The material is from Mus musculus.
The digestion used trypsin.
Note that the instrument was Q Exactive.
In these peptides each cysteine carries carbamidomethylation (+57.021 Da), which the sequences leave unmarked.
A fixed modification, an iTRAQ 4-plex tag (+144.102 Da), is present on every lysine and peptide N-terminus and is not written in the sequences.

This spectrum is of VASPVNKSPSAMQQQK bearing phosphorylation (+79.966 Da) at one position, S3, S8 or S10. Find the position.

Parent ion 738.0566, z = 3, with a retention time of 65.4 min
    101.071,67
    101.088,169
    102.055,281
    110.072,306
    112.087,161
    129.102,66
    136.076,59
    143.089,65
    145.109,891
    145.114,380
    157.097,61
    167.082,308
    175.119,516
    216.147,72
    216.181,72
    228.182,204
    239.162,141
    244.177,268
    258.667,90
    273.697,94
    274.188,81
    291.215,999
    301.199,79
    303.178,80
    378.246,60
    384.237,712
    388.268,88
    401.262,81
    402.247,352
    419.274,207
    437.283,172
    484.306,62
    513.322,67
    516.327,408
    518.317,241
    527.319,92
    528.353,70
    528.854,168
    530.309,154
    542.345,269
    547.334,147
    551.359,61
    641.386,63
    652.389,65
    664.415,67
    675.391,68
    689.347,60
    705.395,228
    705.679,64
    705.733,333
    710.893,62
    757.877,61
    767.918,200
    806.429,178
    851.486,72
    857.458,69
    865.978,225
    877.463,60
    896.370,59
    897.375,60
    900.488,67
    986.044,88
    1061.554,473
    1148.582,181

With the modification on S3 there is a fit to y11++ at 767.918, y13++ at 865.978 and y9 at 1148.582; with it on S8 there is not. The signal assigned to y11++ at 767.918, y13++ at 865.978 and y8 at 1061.554 is compatible with S3 and not with S10. Modification site S3, peptide VAS(+79.97)PVNKSPSAMQQQK.

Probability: 0.99
Peak labels:
ion	m/z
immonium Q	101.071
whole tag	145.109
a1	216.181
b1	244.177
y1-NH3	274.188
y1	291.215
b3-H3PO4	384.237
y2-H2O	401.262
y2-NH3	402.247
y2	419.274
b8-H3PO4++	527.319
y3-NH3	530.309
y3	547.334
y4	675.391
p-H3PO4+++	705.395
p-H3PO4+++ isotope	705.733
y10++	710.893
y11++	767.918
y5	806.429
y13-NH3++	857.458
y13++	865.978
y6	877.463
y14-H3PO4++	900.488
y8	1061.554
y9	1148.582